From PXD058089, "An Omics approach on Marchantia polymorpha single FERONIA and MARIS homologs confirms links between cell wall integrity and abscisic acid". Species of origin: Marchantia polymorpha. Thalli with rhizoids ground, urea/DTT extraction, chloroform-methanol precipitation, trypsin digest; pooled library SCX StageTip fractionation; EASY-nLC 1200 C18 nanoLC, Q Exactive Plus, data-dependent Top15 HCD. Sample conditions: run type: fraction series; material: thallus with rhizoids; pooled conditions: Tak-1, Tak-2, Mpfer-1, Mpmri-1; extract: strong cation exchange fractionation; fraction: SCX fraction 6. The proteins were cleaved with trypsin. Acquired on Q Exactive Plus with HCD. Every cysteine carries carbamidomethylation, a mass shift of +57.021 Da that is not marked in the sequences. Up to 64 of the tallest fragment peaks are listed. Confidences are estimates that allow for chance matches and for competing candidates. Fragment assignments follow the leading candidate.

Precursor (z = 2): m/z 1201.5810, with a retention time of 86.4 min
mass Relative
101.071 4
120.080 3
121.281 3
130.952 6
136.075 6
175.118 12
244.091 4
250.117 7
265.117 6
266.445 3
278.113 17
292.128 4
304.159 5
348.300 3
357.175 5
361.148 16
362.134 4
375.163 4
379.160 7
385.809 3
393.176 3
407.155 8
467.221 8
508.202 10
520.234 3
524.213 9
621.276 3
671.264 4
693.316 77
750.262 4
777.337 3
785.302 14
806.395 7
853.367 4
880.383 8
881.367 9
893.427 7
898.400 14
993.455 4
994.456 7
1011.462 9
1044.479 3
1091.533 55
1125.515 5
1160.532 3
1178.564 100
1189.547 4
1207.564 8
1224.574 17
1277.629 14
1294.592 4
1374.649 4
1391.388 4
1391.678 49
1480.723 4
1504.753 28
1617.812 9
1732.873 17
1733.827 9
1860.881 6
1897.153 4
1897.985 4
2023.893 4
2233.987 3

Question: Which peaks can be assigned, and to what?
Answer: 101.071: imm. Q, 136.075: imm. Y, 175.118: y1, 244.091: int QD, 250.117: a2, 265.117: int YT, 278.113: b2, 292.128: int YQ, 304.159: y2, 357.175: int QDI, 361.148: b3-H2O, 362.134: b3-NH3, 375.163: int TYQ-H2O, 379.160: b3, 393.176: int TYQ, 407.155: int YQD, 467.221: y3, 508.202: int TYQD, 520.234: int YQDI, 524.213: b4-H2O, 693.316: y5, 785.302: b6, 806.395: y6, 880.383: b7-H2O, 881.367: b7-NH3, 893.427: y7, 898.400: b7, 993.455: b8-H2O, 994.456: b8-NH3, 1011.462: b8, 1091.533: y9, 1125.515: b9, 1178.564: y10, 1207.564: b10-NH3, 1224.574: b10, 1277.629: y11, 1294.592: b11-NH3, 1374.649: y12-NH3, 1391.678: y12, 1504.753: y13, 1732.873: y15

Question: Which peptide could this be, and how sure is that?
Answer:
1. NYTYQDIINVSPTSLPEYER - 99%